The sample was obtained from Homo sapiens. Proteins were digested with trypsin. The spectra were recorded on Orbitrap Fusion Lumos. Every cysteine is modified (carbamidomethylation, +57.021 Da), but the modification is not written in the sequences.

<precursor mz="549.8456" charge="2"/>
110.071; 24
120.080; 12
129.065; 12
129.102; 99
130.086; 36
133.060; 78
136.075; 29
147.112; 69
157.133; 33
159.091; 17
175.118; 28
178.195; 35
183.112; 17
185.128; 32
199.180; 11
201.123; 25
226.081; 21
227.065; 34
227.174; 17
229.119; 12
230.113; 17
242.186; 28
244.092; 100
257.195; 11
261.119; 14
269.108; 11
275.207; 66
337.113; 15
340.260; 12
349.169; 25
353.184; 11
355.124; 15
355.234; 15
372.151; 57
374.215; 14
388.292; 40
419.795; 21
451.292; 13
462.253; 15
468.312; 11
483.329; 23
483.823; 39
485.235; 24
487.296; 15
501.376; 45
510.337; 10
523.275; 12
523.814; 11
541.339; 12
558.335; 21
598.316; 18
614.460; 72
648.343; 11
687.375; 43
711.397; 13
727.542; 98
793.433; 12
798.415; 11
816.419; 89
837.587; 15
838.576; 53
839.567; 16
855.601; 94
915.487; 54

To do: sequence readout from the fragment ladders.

The 2+ precursor ion, m/z 549.8456, has neutral mass 1097.677 Da.

In the y series, reading runs from the C-terminus and begins at water plus a proton (19.018):
y1 147.112: +128.094 = K
y2 275.207: +128.095 = K
y3 388.292: +113.085 = L/I
y4 501.376: +113.084 = L/I
y5 614.460: +113.084 = L/I
y6 727.542: +113.082 = L/I
y7 855.601: +128.059 = Q
From the final y ion to the full peptide (MH+): 243.08 = perhaps D + Q, or E + N, or G + W (order unknown)

The b ladder begins at 1.007 (a proton) and is read from the N-terminus:
b2 244.092: +243.085 = perhaps D + Q, or E + N, or G + W (order unknown)
b3 372.151: +128.059 = Q
b4 485.235: +113.084 = L/I
b5 598.316: +113.081 = L/I
b6 711.397: +113.081 = L/I
Interval from the last b ion to the full peptide (MH+ less H2O): 369.28 = a stretch of undetermined residues

Result: <243.085>QLLLLKK, incomplete where a mass is shown. L is written for L/I.

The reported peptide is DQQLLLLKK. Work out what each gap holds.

Gap 243.085 -> DQ (243.086)
Total: 1097.681 Da calculated, 1097.677 Da from the precursor.

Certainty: almost certain, 99%
What each peak is: 129.102 [y1-H2O+], 130.086 [y1-NH3+], 147.112 [y1+], 199.180 [internal LL-CO], 226.081 [b2-H2O+], 227.065 [b2-NH3+], 227.174 [internal LL], 242.186 [internal LK], 244.092 [b2+], 257.195 [y2-H2O+], 275.207 [y2+], 340.260 [internal LLL], 355.124 [b3-NH3+], 355.234 [internal QLL], 372.151 [b3+], 388.292 [y3+], 419.795 [y7-NH3++], 483.823 [y8-NH3++], 485.235 [b4+], 501.376 [y4+], 541.339 [precursor-NH3++], 598.316 [b5+], 614.460 [y5+], 711.397 [b6+], 727.542 [y6+], 838.576 [y7-NH3+], 855.601 [y7+]